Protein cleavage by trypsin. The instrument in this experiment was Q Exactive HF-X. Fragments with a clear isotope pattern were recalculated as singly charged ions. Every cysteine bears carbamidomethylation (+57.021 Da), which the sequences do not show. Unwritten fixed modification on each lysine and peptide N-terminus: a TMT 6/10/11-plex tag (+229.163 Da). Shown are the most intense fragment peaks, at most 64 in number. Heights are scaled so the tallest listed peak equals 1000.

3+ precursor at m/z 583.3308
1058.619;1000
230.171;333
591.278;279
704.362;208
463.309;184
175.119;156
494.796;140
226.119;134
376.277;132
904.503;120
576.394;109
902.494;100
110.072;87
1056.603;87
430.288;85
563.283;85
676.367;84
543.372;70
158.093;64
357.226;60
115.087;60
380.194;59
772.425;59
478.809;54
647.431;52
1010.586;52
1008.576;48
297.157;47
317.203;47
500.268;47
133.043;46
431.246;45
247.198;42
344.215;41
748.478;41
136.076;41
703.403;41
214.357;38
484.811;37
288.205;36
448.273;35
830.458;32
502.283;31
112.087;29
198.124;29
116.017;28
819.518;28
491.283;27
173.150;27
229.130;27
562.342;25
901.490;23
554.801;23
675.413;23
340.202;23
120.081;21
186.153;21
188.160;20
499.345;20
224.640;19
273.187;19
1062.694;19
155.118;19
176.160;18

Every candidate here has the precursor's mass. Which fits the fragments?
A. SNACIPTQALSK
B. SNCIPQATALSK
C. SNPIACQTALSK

B, that is, SNCIPQATALSK. Match counts for b and y ions: 7 for A, 10 for B and 7 for C.

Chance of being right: 0.99
Peak labels:
376.277 y1
463.309 y2
576.394 y3
647.431 y4
748.478 y5
819.518 y6
317.203 b1
431.246 b2
591.278 b3
704.362 b4
563.283 a3
676.367 a4
297.157 int PQA
133.043 immonium C(cam)
230.171 cleaved tag